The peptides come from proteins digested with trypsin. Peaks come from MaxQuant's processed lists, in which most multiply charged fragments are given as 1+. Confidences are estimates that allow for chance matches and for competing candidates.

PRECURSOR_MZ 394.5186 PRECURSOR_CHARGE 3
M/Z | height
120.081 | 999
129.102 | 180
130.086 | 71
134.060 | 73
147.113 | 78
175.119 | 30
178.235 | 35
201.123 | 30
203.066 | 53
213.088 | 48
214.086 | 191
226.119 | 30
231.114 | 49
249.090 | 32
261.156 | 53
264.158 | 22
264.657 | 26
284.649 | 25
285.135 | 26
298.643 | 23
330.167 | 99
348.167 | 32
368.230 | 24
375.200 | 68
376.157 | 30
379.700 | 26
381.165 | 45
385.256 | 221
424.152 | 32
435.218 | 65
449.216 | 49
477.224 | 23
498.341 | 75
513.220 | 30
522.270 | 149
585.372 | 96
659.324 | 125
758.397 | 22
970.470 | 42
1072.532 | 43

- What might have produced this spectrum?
  FM(+15.99)EVHFNNK (confidence 99%)

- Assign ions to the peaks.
  147.113 [y1], 261.156 [y2], 375.200 [y3], 522.270 [y4], 659.324 [y5], 330.167 [y5²⁺], 758.397 [y6], 379.700 [y6²⁺], 424.152 [b3], 129.102 [y1-H2O], 130.086 [y1-NH3], 435.218 [y7-H2O²⁺], 970.470 [y8-CH4SO], 231.114 [b2-CH4SO], 285.135 [internal HF], 376.157 [internal M(+15.99)EV], 513.220 [internal HFNN], 120.081 [immonium F]